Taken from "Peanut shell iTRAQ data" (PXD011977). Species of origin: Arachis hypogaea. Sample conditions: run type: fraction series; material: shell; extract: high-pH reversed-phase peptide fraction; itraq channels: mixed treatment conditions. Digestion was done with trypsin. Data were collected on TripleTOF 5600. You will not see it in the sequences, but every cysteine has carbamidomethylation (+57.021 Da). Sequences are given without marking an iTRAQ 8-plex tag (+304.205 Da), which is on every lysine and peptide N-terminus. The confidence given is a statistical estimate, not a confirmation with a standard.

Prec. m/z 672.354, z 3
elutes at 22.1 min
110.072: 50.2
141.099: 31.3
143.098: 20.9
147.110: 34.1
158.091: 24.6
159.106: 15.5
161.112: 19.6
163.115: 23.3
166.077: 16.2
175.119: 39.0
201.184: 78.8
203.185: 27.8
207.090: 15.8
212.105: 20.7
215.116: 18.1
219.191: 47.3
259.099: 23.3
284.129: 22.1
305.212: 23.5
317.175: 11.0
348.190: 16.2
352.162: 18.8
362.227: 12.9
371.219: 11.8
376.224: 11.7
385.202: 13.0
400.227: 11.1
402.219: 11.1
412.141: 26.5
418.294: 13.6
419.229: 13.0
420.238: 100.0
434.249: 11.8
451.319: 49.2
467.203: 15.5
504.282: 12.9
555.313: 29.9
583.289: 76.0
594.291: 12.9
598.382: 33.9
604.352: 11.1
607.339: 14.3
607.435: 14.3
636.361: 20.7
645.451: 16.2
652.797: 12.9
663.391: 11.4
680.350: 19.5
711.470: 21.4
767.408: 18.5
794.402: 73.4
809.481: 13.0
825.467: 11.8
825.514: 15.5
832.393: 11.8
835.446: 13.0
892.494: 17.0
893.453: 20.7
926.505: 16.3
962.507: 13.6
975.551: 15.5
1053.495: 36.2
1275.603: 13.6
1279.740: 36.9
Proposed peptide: DYPNVCHNLFK
P(correct): 99%
Modifications: only the fixed ones
Calculated mass: 2014.0556 Da
Intensity explained: 33%
Bonds covered: 9 of 10
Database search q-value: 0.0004
Measured neutral mass: 2014.040 Da
Order taken from the database: Y2-P3
Peaks accounted for: {"y1 +K": 451.319, "y2 +F": 598.382, "y3 +L": 711.470, "y4 +N": 825.514, "b1 +D": 420.238, "b3 +YP": 680.350, "b4 +N": 794.402, "b5 +V": 893.453, "b6 +C": 1053.495, "b8++ +HN": 652.797, "a2": 555.313, "CHN internal": 412.141, "immonium H": 110.072, "tag ion": 305.212}